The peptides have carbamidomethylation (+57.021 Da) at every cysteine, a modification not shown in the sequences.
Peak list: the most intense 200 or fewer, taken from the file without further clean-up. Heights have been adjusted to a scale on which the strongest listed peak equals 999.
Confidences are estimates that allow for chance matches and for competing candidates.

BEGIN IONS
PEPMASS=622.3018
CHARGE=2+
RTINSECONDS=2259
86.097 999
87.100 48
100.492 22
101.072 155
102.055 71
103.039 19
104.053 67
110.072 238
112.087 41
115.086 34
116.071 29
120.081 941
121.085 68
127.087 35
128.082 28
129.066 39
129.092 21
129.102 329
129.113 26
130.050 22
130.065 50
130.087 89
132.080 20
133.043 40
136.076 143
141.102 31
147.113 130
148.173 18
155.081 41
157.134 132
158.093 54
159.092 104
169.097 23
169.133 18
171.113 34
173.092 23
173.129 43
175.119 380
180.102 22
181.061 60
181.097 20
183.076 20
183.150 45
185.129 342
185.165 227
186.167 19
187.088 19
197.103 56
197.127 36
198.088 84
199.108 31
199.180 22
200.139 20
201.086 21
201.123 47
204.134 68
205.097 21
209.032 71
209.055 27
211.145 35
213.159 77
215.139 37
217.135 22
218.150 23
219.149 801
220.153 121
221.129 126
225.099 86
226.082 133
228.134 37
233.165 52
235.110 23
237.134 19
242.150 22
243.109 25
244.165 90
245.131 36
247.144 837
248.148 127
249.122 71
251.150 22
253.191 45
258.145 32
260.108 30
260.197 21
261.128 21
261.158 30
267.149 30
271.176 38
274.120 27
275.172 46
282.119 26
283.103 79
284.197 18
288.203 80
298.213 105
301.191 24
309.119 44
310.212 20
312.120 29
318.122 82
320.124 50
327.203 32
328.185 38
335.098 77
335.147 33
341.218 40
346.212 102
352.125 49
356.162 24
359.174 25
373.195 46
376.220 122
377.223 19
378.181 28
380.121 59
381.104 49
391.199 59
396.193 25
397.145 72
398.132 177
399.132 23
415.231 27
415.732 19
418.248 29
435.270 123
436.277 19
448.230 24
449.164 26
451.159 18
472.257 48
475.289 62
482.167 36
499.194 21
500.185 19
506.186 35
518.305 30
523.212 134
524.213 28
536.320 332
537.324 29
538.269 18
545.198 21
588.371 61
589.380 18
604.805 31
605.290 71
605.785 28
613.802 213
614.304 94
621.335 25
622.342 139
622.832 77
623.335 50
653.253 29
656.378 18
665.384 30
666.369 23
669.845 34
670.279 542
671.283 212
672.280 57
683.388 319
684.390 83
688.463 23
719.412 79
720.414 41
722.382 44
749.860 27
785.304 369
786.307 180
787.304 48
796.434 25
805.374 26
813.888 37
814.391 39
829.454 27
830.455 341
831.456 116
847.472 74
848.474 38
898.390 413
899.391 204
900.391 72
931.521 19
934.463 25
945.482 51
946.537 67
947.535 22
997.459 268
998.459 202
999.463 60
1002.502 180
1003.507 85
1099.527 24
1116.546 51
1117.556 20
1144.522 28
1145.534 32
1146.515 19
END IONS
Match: VFVLDFGMCR
Estimated confidence: high, 99%
Other contenders: none
Mods: only the fixed ones
Molecular formula: C56H86N14O14S2
Calculated mass: 1242.5889 Da
Mass error: +0.1 ppm
Explained intensity: 47%
Source protein: Protein kinase domain-containing protein (M513_07635, A0A085N8F3)
Position in protein: 164-173
Species: Trichuris suis
Peak assignments:
m/z 175.119: y(1)
m/z 335.147: y(2)
m/z 523.212: y(4)
m/z 670.279: y(5)
m/z 785.304: y(6)
m/z 898.390: y(7)
m/z 997.459: y(8)
m/z 1144.522: y(9)
m/z 247.144: b(2)
m/z 346.212: b(3)
m/z 158.093: y(1)-NH3
m/z 318.122: y(2)-NH3
m/z 449.164: y(3)-NH3
m/z 506.186: y(4)-NH3
m/z 653.253: y(5)-NH3
m/z 219.149: a(2)
m/z 185.165: int. VL-CO
m/z 205.097: int. FG
m/z 213.159: int. VL
m/z 320.124: int. DFG
m/z 328.185: int. VLD
m/z 86.097: imm(L/I)
m/z 104.053: imm(M)
m/z 112.087: imm(R-NH3)
m/z 120.081: imm(F)
m/z 129.113: imm(R)
m/z 133.043: imm(C(cam))
m/z 87.100: imm(L/I) M+1
m/z 121.085: imm(F) M+1
m/z 186.167: int. VL-CO M+1
m/z 220.153: a(2) M+1
m/z 248.148: b(2) M+1
m/z 524.213: y(4) M+1
m/z 671.283: y(5) M+1
m/z 672.280: y(5) M+2
m/z 786.307: y(6) M+1
m/z 787.304: y(6) M+2
m/z 899.391: y(7) M+1
m/z 900.391: y(7) M+2
m/z 998.459: y(8) M+1
m/z 999.463: y(8) M+2
m/z 1145.534: y(9) M+1

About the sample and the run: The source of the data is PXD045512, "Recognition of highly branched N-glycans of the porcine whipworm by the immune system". The material is from Trichuris suis. The study characterises N-glycans of the porcine whipworm Trichuris suis and tests their recognition by lectins, C-reactive protein and infected pig sera using a natural glycan microarray. The deposited LC-MS/MS run is a proteomic identification of a selected SDS-PAGE gel band from worm material. Proteins were digested with trypsin. Instrument | Q Exactive.